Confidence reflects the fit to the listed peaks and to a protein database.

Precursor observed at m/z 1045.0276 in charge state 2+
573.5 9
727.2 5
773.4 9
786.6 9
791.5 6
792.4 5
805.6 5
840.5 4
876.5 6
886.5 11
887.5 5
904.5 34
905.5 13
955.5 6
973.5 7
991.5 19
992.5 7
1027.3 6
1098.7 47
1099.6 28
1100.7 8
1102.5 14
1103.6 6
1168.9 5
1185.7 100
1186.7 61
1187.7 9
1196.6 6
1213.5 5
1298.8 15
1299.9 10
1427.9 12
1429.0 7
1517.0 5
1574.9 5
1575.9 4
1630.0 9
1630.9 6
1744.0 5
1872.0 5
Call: SGEQLM(+15.99)EISPSQGGVILEAK (90%)
PTMs: oxidation on M6 | Elemental formula: C88H149N23O33S | Precursor mass error: -0.1 ppm | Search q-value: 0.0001 | Neutral mass: 2088.041 Da | Residues whose order the peaks leave open: S1-L5, P10-Q12, G13-V15, L17-E18, A19-K20
Interpreted peaks:
y5 573.5
b7-H2O 773.4
y8 786.6
b7 791.5
a8 876.5
b8-H2O 886.5
b8 904.5
b8 iso1 905.5
b9-H2O 973.5
b9 991.5
b9 iso1 992.5
y11 1098.7
y11 iso1 1099.6
y12 1185.7
y12 iso1 1186.7
y13 1298.8
y13 iso1 1299.9
y14 1427.9
y14 iso1 1429.0
b15 1517.0
y15 1574.9
y15 iso1 1575.9
b16 1630.0
b16 iso1 1630.9
b18 1872.0

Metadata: The study's record names Bathymodiolus thermophilus and Bathymodiolus azoricus. The sample: material: gill tissue. Proteins were cut into peptides with trypsin. Fragment m/z values are accurate only to about 0.5.